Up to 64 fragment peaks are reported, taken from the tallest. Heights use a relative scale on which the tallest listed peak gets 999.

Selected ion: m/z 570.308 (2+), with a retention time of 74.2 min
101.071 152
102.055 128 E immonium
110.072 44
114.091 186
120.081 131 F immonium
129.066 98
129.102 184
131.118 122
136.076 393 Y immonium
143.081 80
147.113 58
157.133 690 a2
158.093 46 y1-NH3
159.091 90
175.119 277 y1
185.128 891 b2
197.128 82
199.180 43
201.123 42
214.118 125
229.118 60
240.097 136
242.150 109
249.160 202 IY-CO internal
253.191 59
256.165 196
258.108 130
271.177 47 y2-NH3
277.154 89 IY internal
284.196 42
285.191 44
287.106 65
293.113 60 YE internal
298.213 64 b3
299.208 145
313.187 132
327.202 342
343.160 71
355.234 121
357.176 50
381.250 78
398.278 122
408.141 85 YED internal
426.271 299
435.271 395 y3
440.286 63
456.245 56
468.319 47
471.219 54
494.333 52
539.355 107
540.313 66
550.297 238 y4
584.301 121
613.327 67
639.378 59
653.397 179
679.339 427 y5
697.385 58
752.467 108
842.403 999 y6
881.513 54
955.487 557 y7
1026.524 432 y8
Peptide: IAIYEDFLR (very strong, 99%)
Mods: none; Calculated mass: 1138.6023 Da; Matched intensity: 57%; Bonds covered: 7 of 8; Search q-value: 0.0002; Organism: Drosophila melanogaster; Precursor neutral mass: 1138.601 Da

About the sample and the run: Taxonomy: Drosophila melanogaster. Protease for the digest: trypsin. The peptide ions were fragmented by HCD; the mass spectrometer was Q Exactive.